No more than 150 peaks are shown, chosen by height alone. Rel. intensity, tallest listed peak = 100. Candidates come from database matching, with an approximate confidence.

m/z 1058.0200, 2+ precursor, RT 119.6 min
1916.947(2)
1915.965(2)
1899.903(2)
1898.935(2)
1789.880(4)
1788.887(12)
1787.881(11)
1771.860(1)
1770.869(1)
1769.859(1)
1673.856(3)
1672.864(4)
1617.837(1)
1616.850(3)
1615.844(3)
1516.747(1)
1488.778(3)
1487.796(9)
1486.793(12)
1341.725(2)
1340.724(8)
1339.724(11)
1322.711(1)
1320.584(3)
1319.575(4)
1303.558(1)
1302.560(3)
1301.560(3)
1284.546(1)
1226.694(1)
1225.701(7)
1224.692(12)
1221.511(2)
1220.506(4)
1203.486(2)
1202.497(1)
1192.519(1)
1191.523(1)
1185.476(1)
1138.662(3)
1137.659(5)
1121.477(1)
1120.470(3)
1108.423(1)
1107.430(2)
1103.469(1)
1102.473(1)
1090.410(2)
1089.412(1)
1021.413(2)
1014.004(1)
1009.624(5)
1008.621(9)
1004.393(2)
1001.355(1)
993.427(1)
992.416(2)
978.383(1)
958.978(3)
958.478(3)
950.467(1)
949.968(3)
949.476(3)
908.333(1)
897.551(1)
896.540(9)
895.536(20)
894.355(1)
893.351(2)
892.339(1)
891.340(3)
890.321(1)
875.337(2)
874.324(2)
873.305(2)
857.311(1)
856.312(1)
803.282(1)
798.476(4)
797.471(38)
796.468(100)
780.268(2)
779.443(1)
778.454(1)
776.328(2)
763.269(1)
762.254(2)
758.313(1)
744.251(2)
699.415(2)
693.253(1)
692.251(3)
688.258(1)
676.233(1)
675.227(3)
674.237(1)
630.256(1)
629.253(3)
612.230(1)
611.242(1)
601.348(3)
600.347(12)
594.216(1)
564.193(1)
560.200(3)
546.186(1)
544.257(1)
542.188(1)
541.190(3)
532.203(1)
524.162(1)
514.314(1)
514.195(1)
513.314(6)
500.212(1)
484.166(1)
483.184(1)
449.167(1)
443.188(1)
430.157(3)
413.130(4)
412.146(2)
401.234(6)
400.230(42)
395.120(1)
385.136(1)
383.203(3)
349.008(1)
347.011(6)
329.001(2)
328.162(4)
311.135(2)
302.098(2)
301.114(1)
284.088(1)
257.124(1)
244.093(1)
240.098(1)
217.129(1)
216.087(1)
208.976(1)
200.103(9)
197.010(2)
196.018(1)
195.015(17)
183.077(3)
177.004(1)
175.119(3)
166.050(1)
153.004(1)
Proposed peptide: AQQN[Deamidated]GEFDSEIVPVSIPQR
Probability: 99%
Modifications: deamidation on N4 | Calculated mass: 2114.0280 Da | Intensity explained: 78% | Neutral mass: 2114.025 Da | Order taken from the database: A1-Q2, P17-Q18
Peak assignments: y1 at 175.119; y3 at 400.230; y4 at 513.314; y5 at 600.347; y6 at 699.415; y7 at 796.468; y8 at 895.536; y9 at 1008.621; y10 at 1137.659; y11 at 1224.692; y12 at 1339.724; y13 at 1486.793; y14 at 1615.844; y15 at 1672.864; y16 at 1787.881; y17++ at 958.478; b2 at 200.103; b3 at 328.162; b4 at 443.188; b5 at 500.212; b6 at 629.253; b7 at 776.328; b9 at 978.383; b10 at 1107.430; b11 at 1220.506; b12 at 1319.575; y3-NH3 at 383.203; y7-H2O at 778.454; y7-NH3 at 779.443; y16-H2O at 1769.859; y17-H2O++ at 949.476; b2-NH3 at 183.077; b3-NH3 at 311.135; b5-NH3 at 483.184; b6-H2O at 611.242; b6-NH3 at 612.230; b7-H2O at 758.313; b8-NH3 at 874.324; b10-H2O at 1089.412; b11-H2O at 1202.497; b11-NH3 at 1203.486; b12-H2O at 1301.560; b12-NH3 at 1302.560; a11 at 1192.519; int(QN[Deamidated]) at 244.093; int(QQ) at 257.124; int(N[Deamidated]GE-H2O) at 284.088; int(QN[Deamidated]G) at 301.114; int(N[Deamidated]GE) at 302.098; int(QN[Deamidated]GE) at 430.157; int(N[Deamidated]GEF) at 449.167; y3 isotope at 401.234; y4 isotope at 514.314; y5 isotope at 601.348; b6 isotope at 630.256; y7 isotope at 797.471; y7 2nd isotope at 798.476; y8 isotope at 896.540; y8 2nd isotope at 897.551; y17++ isotope at 958.978; y9 isotope at 1009.624; y10 isotope at 1138.662; b11 isotope at 1221.511; y11 isotope at 1225.701; y11 2nd isotope at 1226.694; b12-NH3 isotope at 1303.558; b12 isotope at 1320.584; y12 isotope at 1340.724; y12 2nd isotope at 1341.725; y13 isotope at 1487.796; y14 isotope at 1616.850; y15 isotope at 1673.856; y16-H2O isotope at 1770.869; y16-H2O 2nd isotope at 1771.860; y16 isotope at 1788.887; y16 2nd isotope at 1789.880

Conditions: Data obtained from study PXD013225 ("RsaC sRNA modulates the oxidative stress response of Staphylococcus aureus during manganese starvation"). Origin (species): Staphylococcus aureus. The study examines how the atypical small RNA RsaC of Staphylococcus aureus controls the oxidative stress response, manganese import and nutritional immunity. Label-free proteomics compared cytoplasmic proteins of tested strains grown for 6 h in BHI or in manganese-depleted (chelex-treated) BHI with or without added MnCl2. Conditions of this sample: material: cytoplasmic proteins; method: label-free nanoLC-MS/MS. Proteolysis: trypsin.